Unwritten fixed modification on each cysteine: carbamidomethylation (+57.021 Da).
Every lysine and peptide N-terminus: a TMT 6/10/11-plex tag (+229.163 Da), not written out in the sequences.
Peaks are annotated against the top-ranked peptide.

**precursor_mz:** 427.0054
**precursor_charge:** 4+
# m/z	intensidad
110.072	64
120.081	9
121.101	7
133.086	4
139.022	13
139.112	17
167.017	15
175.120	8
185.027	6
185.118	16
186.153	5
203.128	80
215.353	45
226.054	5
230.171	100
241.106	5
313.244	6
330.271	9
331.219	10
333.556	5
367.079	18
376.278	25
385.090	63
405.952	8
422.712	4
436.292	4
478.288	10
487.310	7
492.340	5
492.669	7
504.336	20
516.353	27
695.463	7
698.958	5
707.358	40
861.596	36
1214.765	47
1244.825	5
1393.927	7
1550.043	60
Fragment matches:
- 230.171: intact tag
- 110.072: imm. H
- 707.358: b4+
- 861.596: y3+
- 376.278: y1+
- 504.336: y2+
- 331.219: b1+
- 478.288: b2+
- 120.081: imm. F
- 487.310: y2-NH3+
- 333.556: y4+++
- 422.712: b5++
Suggested sequence: TFNDHKQK (99%)
Precursor error: -0.1 ppm; Share of listed intensity explained: 40%; Protein match: Golgi integral membrane protein 4 (GOLIM4, O00461); Location: 149-156; Neutral mass: 1703.992 Da; Stretches of unproven order: N3-D4

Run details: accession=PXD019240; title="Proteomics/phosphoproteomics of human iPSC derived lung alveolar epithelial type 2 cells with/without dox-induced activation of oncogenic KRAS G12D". Species sampled: Homo sapiens. Sample details: strain: iPSC line with NKX2-1 GFP and SFTPC tdTomato reporters; material: iPSC-derived alveolar epithelial type 2 cells; genotype: doxycycline-inducible KRAS G12D in AAVS1; extract: whole proteome; tmt mix: doxycycline vs vehicle. The digest was prepared with trypsin. For these measurements the instrument was Q Exactive HF-X. The software merged each recognised isotope cluster into one peak at charge 1.